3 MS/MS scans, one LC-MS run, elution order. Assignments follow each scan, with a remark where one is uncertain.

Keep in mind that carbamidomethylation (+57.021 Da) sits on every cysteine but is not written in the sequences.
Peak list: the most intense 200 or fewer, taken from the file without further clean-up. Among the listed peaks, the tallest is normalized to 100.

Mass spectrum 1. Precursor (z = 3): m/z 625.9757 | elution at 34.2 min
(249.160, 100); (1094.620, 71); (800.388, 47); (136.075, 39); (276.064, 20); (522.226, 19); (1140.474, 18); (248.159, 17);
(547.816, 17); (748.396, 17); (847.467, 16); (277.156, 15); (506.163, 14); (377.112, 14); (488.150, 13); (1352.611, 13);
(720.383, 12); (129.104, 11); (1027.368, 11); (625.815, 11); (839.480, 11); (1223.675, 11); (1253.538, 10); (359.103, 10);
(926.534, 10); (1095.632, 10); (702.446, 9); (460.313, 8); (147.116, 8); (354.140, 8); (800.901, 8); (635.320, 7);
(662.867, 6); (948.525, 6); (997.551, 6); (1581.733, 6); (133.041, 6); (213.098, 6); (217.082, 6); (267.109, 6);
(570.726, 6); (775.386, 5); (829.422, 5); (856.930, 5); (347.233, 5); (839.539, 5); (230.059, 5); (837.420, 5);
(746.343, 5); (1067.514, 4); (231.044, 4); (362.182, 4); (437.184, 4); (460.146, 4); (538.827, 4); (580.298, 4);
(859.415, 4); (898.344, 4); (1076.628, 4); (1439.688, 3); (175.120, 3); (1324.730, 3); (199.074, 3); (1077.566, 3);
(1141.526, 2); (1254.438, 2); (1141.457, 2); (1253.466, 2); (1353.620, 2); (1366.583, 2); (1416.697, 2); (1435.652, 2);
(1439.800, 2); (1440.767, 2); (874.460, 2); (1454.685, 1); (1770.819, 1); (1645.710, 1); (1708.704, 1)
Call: YICDTEPASHEILVTK, high
Cleavages seen: 13 of 15
Peak annotations:
m/z 147.116: y1
m/z 248.159: y2
m/z 347.233: y3
m/z 460.313: y4
m/z 702.446: y6
m/z 926.534: y8
m/z 997.551: y9
m/z 1094.620: y10
m/z 547.816: y10²⁺
m/z 1223.675: y11
m/z 1324.730: y12
m/z 662.867: y12²⁺
m/z 720.383: y13²⁺
m/z 800.388: y14²⁺
m/z 856.930: y15²⁺
m/z 277.156: b2
m/z 437.184: b3
m/z 129.104: y1-H2O
m/z 1076.628: y10-H2O
m/z 1581.733: y14-H2O
m/z 249.160: a2
m/z 199.074: internal DT-H2O
m/z 217.082: internal DT
m/z 267.109: internal HE
m/z 276.064: internal CD
m/z 354.140: internal SHE
m/z 359.103: internal CDT-H2O
m/z 377.112: internal CDT
m/z 635.320: internal PASHEI
m/z 136.075: imm. Y
m/z 1095.632: y10 M+1

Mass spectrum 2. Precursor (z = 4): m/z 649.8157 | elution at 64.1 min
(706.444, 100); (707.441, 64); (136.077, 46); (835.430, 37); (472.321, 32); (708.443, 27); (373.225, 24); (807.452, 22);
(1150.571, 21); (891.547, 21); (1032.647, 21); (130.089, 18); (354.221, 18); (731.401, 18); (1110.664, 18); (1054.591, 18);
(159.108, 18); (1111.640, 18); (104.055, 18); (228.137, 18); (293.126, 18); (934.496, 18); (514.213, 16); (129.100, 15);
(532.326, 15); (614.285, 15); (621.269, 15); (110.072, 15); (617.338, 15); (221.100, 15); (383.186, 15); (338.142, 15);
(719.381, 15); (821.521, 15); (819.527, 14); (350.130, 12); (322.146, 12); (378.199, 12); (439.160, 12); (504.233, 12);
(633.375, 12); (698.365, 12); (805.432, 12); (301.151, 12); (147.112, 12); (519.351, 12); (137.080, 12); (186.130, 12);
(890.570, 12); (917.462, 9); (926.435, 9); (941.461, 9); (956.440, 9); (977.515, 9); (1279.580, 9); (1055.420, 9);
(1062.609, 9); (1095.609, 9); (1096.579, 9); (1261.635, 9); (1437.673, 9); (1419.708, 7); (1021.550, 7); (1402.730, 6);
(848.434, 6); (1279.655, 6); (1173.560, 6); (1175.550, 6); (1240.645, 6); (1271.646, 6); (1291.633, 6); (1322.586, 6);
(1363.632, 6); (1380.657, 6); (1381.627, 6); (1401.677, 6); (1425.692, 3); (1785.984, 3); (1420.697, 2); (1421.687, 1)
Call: VAMNSVINGSWGTEESVSDNPFKK, fairly high
Cleavages seen: 7 of 23
Peak annotations:
m/z 147.112: y1
m/z 633.375: y5
m/z 835.430: y7
m/z 934.496: y8
m/z 1150.571: y10
m/z 1380.657: y12
m/z 1437.673: y13
m/z 129.100: y1-H2O
m/z 130.089: y1-NH3
m/z 917.462: y8-NH3
m/z 1363.632: y12-NH3
m/z 956.440: b10-NH3
m/z 104.055: imm. M

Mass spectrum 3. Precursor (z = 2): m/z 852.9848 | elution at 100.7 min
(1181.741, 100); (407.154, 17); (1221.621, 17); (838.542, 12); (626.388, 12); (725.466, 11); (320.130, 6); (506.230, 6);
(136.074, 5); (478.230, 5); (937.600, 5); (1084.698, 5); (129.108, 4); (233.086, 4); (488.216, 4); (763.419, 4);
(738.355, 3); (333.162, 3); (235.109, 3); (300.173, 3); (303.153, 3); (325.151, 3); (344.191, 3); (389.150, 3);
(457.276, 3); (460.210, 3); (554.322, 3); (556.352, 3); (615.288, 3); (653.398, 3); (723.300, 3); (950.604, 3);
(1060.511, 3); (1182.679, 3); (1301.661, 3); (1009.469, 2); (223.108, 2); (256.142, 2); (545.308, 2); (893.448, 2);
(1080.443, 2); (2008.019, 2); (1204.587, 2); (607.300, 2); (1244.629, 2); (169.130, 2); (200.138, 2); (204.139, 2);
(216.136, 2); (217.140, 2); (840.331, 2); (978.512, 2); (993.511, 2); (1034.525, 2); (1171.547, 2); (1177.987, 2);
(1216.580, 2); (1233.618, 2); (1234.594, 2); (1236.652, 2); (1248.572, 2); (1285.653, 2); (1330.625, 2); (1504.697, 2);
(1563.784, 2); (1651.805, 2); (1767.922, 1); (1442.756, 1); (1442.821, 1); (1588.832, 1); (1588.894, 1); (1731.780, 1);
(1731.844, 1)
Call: SSYSVPFVIVPLALGR, medium; else SSYSVPFVLVPLALGR, very low
Mass alone cannot separate the I and L versions.
Peak annotations for the first candidate:
m/z 626.388: y6
m/z 725.466: y7
m/z 838.542: y8
m/z 937.600: y9
m/z 1084.698: y10
m/z 1181.741: y11
m/z 320.130: b3-H2O
m/z 407.154: b4-H2O
m/z 506.230: b5-H2O
m/z 556.352: internal PFVIV
m/z 653.398: internal PFVIVP
m/z 136.074: imm. Y

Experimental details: The analysed material came from Cyprinus carpio. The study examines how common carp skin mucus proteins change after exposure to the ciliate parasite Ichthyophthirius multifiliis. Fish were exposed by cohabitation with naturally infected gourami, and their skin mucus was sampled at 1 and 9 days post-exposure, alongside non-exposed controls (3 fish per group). Sample conditions: material: skin mucus; treatment: Ichthyophthirius multifiliis exposure by cohabitation; time: 1 day post-exposure; group: exposed 1 day. The proteins had been digested by trypsin. Acquisition was done on TripleTOF 5600.